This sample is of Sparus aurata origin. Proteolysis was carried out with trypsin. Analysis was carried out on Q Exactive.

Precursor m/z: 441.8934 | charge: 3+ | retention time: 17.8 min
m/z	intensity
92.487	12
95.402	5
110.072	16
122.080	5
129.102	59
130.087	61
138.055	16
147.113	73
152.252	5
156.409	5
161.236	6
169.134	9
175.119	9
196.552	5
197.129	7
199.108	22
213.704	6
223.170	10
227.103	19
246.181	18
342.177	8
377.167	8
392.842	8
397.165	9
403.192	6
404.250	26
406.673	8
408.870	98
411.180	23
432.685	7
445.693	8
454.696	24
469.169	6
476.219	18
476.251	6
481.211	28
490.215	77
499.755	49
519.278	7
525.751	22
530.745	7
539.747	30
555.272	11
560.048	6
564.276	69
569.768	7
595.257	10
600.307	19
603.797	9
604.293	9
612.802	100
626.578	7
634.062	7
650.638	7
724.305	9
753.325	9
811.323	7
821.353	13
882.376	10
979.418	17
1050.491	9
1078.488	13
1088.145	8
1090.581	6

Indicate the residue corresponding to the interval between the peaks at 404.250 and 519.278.
Subtraction gives 115.028, which matches the residue mass of aspartate (D) (115.027).

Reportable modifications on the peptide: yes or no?
No.

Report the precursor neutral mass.
1322.658 Da, calculated as (m/z − 1.00728) × 3.

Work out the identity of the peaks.
ion	m/z
imm. H	110.07
y1-18	129.10
y1-17	130.09
y1	147.11
a2	169.13
b2	197.13
int. PE-28	199.11
int. PE	227.10
y2	246.18
y4	404.25
y11^3	408.87
y9^2	499.76
y5	519.28
b10-18^2	530.75
b10^2	539.75
y10-18^2	555.27
y10^2	564.28
y11-18^2	603.80
y11-17^2	604.29
y11^2	612.80
a10	1050.49
b10	1078.49

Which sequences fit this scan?
VPEGERHDSAVK
ID confidence: confident